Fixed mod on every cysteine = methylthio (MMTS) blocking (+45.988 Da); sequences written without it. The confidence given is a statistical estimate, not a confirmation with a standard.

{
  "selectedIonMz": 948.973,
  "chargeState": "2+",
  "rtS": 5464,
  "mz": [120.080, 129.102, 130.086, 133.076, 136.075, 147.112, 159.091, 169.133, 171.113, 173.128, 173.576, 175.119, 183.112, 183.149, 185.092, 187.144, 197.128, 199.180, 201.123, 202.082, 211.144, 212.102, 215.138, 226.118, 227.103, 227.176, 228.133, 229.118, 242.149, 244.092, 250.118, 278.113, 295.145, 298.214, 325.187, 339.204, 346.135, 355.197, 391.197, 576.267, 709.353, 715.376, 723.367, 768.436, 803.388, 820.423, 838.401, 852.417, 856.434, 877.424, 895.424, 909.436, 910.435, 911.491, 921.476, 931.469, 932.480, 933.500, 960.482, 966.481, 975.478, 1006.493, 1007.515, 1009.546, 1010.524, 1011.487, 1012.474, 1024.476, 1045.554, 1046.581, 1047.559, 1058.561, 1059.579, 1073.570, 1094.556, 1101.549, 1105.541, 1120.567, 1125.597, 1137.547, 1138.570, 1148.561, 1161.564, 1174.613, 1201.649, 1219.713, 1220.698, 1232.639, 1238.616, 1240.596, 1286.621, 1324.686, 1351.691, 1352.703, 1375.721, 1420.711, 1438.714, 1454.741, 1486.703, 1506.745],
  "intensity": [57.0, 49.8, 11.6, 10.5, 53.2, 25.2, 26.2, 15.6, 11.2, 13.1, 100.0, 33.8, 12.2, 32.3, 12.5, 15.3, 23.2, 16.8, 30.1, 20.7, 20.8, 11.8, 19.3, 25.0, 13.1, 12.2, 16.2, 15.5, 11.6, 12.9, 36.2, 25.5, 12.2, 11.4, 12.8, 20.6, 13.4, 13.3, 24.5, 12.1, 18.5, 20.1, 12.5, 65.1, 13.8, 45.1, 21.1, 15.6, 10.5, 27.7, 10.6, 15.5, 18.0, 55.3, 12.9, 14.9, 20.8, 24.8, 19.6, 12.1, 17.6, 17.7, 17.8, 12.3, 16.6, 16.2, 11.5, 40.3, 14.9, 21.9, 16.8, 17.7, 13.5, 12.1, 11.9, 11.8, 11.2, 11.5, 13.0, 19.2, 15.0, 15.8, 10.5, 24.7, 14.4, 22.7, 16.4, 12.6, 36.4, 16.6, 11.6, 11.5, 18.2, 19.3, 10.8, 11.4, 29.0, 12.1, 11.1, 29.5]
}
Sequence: NSGSLSLTLWENLM(+15.99)STK
Assignment confidence: probable
Mods: oxidation on M14
Elemental formula: C81H133N21O29S
Calculated mass: 1895.9299 Da
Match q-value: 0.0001
From protein: Protein LEG1 homolog (Leg1, Q8C6C9)
Taxon: Mus musculus
Stretches of unproven order: N1-S2, G3-S4, N12-T16
Peak assignments:
ion	m/z
y1-H2O	129.102
y1-NH3	130.086
y1	147.112
W immonium	159.091
b2	202.082
b4	346.135
y6	709.353
y7	838.401
b9-NH3	856.434
y8-CH4SO	960.482
y8	1024.476
y9	1137.547
y10-CH4SO	1174.613
y10	1238.616
y11	1351.691
y11 iso1	1352.703
y12-H2O	1420.711
y12	1438.714

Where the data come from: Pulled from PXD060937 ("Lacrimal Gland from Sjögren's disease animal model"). The origin of the sample is Mus musculus. Experimental condition: material: lacrimal gland; strain: BALB/c; health: healthy control; time: 38 weeks of age; extract: urea lysate, S-Trap tryptic digest. For digestion, trypsin was used. The spectra come from Orbitrap Fusion ETD, and fragmentation was by HCD.